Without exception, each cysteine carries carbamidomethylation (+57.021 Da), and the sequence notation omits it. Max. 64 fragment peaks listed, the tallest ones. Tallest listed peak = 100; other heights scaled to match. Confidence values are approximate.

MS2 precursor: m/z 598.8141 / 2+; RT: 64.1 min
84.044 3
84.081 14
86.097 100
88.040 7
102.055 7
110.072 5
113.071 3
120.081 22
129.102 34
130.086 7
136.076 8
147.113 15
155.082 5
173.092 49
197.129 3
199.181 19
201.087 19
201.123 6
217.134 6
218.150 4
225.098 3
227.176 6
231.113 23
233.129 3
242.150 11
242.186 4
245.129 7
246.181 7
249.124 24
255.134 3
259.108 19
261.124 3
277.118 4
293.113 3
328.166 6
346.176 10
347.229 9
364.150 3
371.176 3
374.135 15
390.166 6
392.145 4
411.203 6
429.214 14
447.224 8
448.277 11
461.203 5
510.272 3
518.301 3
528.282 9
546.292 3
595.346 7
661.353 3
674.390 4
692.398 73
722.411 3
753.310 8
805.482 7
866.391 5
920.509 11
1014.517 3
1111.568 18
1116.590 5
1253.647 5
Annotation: immonium E-H2O = 84.044 | immonium K-NH3 = 84.081 | immonium L/I = 86.097 | immonium D = 88.040 | a(1) = 102.055 | immonium F = 120.081 | y(1)-H2O = 129.102 | y(1)-NH3 = 130.086 | y(1) = 147.113 | internal TV = 201.123 | internal PF-CO = 217.134 | internal PF = 245.129 | y(2) = 246.181 | a(2) = 249.124 | b(2)-H2O = 259.108 | b(2) = 277.118 | internal PFT-H2O = 328.166 | internal PFT = 346.176 | y(3) = 347.229 | a(3) = 364.150 | b(3)-H2O = 374.135 | b(3) = 392.145 | internal PFTT = 447.224 | y(4) = 448.277 | internal PFTTV = 546.292 | y(5) = 595.346 | y(6)-H2O = 674.390 | y(6) = 692.398 | y(7) = 805.482 | y(8) = 920.509
Possible sequences:
  EFDLPFTTVK	0.99
Mods: none
Molecular formula: C57H85N11O17
Calculated mass: 1195.6125 Da
Intensity explained: 62%
Backbone bonds with an ion: 8 of 9
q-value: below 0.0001
Precursor neutral mass: 1195.614 Da
Residues whose order the peaks leave open: E1-F2

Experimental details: Experimental condition: organism: Treponema phagedenis; material: cell pellet. Enzyme: trypsin. Tandem mass spectra were obtained on Q Exactive.